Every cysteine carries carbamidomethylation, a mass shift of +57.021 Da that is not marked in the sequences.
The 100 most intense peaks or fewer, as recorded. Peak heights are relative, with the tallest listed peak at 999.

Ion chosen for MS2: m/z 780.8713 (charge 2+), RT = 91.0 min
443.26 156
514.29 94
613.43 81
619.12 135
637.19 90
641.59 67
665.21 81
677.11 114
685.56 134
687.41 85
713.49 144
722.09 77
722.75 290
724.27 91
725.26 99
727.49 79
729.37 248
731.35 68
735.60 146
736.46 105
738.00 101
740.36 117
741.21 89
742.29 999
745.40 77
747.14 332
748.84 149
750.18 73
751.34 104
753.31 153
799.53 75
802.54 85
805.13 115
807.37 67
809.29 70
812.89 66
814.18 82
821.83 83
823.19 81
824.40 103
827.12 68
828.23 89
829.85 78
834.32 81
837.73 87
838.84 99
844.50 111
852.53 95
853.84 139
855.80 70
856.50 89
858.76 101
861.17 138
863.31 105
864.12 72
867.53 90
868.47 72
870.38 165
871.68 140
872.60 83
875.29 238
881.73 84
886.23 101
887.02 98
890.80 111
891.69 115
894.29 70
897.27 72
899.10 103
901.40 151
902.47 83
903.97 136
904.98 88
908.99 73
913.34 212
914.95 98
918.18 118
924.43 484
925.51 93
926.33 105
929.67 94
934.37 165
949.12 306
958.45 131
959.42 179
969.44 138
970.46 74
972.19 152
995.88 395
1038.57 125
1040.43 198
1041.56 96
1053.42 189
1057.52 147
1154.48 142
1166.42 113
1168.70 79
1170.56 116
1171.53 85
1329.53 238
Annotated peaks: 924.43 = y7, 1154.48 = y9 +TE, 637.19 = b6, 897.27 = b8 +PY, 1166.42 = b10 +RL, 1329.53 = b11 +Y, 809.29 = y6-H2O, 619.12 = b6-H2O, 1053.42 = b9 or y8, 925.51 = y7 isotope
Rank 1: DAGYTEPYRLYNV (fairly high, 90%)
Mods: none
Elemental formula: C71H101N17O23
Error: +1.6 ppm
Matched intensity: 12%
Source protein: Glucosidase 2 subunit alpha (gls2, Q9US55)
Position in protein: 265-277
Protein's organism: Schizosaccharomyces pombe
Residues whose order the peaks leave open: D1-Y4, T5-E6, P7-Y8, R9-L10, N12-V13

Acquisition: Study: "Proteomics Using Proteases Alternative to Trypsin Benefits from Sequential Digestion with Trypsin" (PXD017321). This one is from Schizosaccharomyces pombe OY26. The peptide ions were fragmented by CID; the mass spectrometer was LTQ Orbitrap Elite. Fragment m/z values are accurate only to about 0.5.